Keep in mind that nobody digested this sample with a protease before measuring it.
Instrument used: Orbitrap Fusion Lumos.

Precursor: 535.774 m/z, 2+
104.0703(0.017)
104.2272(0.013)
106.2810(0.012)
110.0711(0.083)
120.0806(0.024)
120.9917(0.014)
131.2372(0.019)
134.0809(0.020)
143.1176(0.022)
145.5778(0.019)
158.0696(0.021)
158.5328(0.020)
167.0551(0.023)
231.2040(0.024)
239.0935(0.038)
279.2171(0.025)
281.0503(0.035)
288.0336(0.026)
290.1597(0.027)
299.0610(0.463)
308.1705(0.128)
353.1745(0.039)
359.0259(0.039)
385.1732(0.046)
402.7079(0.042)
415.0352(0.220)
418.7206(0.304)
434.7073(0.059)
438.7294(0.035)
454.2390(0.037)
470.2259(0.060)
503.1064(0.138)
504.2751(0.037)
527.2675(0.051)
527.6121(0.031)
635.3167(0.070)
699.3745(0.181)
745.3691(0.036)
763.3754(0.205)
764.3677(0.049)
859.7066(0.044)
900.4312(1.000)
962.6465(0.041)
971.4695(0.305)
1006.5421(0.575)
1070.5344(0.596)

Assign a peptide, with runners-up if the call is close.
VAHQREM[Oxidation]AL
Confidence: 99%

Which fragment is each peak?
110.0711 is immonium H; 143.1176 is a2; 290.1597 is b3-H2O; 308.1705 is b3; 434.7073 is b7²⁺; 470.2259 is b8²⁺; 635.3167 is y5; 699.3745 is y6-CH4SO; 745.3691 is y6-H2O; 763.3754 is y6; 900.4312 is y7; 971.4695 is y8; 1070.5344 is prec

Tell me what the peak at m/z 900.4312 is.
Ion: y7. m/z: 900.4312. Corresponds to the last 7 residues (HQREMAL), charge 1+.

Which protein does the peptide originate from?
Serine/threonine-protein kinase ATR (ATR, Q13535), residues 964 to 972.

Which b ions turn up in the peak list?
b3, b7 and b8.